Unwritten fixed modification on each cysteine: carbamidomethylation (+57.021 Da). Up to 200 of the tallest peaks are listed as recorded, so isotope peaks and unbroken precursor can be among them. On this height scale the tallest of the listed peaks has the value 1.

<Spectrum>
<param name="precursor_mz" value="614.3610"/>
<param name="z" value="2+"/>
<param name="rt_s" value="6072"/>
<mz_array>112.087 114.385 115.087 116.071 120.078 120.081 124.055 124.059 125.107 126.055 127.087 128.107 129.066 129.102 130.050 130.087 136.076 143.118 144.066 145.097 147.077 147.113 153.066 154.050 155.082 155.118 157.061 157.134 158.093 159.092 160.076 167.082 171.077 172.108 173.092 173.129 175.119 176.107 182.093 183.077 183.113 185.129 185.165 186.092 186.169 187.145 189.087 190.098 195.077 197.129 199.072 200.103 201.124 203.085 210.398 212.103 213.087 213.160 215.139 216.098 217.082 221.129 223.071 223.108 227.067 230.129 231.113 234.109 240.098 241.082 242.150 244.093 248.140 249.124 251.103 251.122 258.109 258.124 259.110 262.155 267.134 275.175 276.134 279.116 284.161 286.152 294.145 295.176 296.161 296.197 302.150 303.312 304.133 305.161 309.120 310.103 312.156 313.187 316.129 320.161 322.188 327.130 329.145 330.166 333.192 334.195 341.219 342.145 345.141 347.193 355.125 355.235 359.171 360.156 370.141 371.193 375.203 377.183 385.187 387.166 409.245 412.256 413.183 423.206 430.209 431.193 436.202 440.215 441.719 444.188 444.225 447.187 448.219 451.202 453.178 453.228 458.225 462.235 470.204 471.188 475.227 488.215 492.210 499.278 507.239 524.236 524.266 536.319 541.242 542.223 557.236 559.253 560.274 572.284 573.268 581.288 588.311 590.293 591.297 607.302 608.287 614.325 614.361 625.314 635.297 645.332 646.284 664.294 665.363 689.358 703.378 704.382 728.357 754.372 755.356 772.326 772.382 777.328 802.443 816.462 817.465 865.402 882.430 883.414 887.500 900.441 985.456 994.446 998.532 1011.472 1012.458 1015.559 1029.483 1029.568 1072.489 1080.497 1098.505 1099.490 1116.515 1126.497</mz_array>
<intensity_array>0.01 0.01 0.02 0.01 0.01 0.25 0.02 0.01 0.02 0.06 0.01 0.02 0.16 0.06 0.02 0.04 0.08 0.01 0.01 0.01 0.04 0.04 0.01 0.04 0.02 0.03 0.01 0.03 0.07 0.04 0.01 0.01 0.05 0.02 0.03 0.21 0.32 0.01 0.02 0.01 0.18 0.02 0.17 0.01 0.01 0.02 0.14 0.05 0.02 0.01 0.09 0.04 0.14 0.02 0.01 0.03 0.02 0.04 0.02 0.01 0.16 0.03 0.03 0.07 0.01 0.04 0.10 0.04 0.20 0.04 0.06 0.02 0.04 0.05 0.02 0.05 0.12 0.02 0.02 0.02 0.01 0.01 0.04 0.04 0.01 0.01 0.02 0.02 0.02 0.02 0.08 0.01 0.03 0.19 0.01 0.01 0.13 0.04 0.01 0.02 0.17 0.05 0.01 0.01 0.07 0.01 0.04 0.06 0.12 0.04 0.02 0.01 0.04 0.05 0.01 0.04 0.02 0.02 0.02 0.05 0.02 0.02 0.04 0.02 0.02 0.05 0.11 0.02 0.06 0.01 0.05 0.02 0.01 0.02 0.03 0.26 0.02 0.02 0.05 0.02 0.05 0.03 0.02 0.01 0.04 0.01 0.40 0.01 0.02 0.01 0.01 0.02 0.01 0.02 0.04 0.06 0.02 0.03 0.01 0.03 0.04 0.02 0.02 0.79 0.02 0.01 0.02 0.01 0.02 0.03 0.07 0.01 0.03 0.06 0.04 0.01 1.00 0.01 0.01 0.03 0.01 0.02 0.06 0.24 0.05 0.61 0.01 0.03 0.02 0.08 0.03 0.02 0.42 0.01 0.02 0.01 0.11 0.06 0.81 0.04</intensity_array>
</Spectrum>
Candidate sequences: {"VIQAIIQEWK": "90%"}
Calculated monoisotopic mass: 1226.7023 Da
Precursor mass error: +4.2 ppm
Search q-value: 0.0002
Source protein: Outer dynein arm-docking complex subunit 3 (ODAD3, Q8BSN3)
Protein's organism: Mus musculus
Neutral mass: 1226.707 Da
Order not fixed by the main ion series: V1-I2
Identified fragments: 185.17 [a(2)], 333.19 [y(2)], 703.38 [y(5)], 129.10 [y(1)-H2O], 887.50 [y(7)], 444.23 [y(3)-H2O], 130.09 [y(1)-NH3], 341.22 [b(3)], 159.09 [Imm-W], 213.16 [b(2)], 147.11 [y(1)], 573.27 [y(4)-NH3], 590.29 [y(4)], 816.46 [y(6)], 1015.56 [y(8)], 614.36 [parent++], 462.24 [y(3)], 412.26 [b(4)], 572.28 [y(4)-H2O], 998.53 [y(8)-NH3], 499.28 [y(8)-H2O++], 591.30 [y(4) isotope], 817.47 [y(6) isotope], 186.17 [a(2) isotope], 704.38 [y(5) isotope], 334.20 [y(2) isotope]

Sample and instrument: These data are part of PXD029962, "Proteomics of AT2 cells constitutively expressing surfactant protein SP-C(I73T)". The specimen is from Mus musculus. Proteomic comparison of isolated lung alveolar type 2 cells from postnatal day 21 mice. Mice carry the surfactant protein C I73T knock-in mutation, with or without AT2-specific Emc3 deletion, and are compared with controls. The aim is to see how Emc3 loss changes the proteome altered by the mutation. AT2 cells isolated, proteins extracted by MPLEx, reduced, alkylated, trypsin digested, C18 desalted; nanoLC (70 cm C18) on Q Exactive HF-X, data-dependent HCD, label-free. The sample: strain: C57BL/6J; material: isolated lung alveolar type 2 cells; genotype: Sftpc I73T knock-in (I73T/CreERT). The digestion used trypsin. Fragmentation was done with HCD.